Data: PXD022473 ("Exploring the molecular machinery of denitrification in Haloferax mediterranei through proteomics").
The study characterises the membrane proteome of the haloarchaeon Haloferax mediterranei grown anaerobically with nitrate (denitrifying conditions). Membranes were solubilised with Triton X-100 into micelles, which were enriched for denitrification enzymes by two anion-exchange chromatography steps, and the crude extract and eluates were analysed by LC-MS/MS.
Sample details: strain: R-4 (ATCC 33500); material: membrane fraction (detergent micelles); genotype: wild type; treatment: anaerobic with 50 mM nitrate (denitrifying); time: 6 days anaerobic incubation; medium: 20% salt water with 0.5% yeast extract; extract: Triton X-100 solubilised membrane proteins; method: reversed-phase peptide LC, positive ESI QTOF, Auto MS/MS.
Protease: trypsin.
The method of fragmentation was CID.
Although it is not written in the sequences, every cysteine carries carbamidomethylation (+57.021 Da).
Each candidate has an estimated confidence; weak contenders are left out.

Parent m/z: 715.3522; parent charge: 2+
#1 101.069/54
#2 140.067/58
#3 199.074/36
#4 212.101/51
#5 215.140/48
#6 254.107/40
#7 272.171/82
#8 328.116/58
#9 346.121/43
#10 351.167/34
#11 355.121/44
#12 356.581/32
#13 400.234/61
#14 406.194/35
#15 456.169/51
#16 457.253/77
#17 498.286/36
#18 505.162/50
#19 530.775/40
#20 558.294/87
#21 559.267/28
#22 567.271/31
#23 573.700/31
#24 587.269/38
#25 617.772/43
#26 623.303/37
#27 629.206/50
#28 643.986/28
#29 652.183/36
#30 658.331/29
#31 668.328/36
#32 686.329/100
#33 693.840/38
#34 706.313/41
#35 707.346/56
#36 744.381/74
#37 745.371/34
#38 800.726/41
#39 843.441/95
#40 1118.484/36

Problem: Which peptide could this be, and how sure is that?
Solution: GADETIVWTGQPR
Certainty: 0.90
Also possible: -

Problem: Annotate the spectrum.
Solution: y2 (272.171); b4-H2O (355.121); y3 (400.234); b5-H2O (456.169); y4 (457.253); y5 (558.294); b6 (587.269); b7-H2O (668.328); b7 (686.329); y6 (744.381); y7 (843.441)

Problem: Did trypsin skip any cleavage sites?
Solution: Count: 0.

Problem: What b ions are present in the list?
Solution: b6 and b7.

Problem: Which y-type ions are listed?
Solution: y2, y3, y4, y5, y6 and y7.